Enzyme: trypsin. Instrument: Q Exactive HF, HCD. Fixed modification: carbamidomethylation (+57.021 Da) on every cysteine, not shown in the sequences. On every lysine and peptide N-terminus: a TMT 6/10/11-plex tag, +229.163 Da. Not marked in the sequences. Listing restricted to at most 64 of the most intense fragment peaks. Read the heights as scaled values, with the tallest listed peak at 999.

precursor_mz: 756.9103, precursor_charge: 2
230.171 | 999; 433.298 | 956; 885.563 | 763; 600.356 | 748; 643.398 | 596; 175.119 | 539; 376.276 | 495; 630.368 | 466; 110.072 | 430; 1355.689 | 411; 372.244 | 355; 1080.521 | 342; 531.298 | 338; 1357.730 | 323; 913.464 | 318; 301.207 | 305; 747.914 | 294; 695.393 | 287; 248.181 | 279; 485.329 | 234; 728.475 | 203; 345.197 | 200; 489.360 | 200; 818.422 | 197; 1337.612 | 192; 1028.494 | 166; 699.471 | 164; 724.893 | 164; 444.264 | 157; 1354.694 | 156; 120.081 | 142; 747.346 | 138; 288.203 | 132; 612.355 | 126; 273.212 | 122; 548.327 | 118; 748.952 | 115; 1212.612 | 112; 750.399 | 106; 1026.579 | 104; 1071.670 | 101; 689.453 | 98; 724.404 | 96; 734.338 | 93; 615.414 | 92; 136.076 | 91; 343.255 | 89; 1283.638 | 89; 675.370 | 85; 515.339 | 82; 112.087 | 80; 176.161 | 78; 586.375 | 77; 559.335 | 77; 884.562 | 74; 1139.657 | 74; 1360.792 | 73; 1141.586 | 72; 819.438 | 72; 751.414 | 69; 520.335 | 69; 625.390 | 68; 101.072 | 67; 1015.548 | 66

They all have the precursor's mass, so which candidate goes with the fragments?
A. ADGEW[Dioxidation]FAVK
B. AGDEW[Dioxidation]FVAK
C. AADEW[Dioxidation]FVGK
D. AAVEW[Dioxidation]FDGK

Answer: D

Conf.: highly likely, 90%
Peak assignments:
120.081	immonium F
230.171	whole tag
273.212	a1
301.207	b1
372.244	b2
376.276	y1
433.298	y2
531.298	y3-17
548.327	y3
600.356	b4
695.393	y4
818.422	b5
913.464	y5
1080.521	b7
1212.612	y8